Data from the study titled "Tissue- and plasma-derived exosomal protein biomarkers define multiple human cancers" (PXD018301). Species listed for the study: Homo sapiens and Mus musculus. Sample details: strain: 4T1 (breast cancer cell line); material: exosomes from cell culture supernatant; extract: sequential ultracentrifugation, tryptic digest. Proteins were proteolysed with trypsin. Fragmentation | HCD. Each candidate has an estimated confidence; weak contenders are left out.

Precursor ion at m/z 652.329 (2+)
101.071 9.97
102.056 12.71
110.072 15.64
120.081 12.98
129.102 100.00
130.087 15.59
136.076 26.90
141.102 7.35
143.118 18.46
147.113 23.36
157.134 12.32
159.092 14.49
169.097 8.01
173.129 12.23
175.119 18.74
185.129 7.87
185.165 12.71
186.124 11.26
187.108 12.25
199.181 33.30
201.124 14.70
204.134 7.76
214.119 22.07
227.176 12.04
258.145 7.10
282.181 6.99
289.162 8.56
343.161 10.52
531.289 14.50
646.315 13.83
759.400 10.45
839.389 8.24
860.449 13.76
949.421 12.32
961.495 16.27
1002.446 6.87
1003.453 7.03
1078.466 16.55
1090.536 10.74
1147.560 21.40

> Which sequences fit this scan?
[+57.0215]-VGETTIDLENR
Conf.: 85%

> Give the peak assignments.
a1 at 129.102 | b2 at 214.119 | y10 at 1147.560 | y1 at 175.119 | y8 at 961.495 | y4 at 531.289 | y5 at 646.315 | y7 at 860.449 | immonium E at 102.056 | a2 at 186.124 | y9 at 1090.536 | b3 at 343.161 | y6 at 759.400 | y2 at 289.162

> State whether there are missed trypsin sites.
Count: 0.

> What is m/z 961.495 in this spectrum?
The peak at m/z 961.495 is y8: the last 8 residues (TTIDLENR), charge 1+.

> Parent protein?
Myoferlin (Myof, Q69ZN7, Mus musculus), residues 1621 to 1631.

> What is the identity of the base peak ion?
At m/z 129.102: a1, corresponding to the first residue (V), charge 1+, minus CO.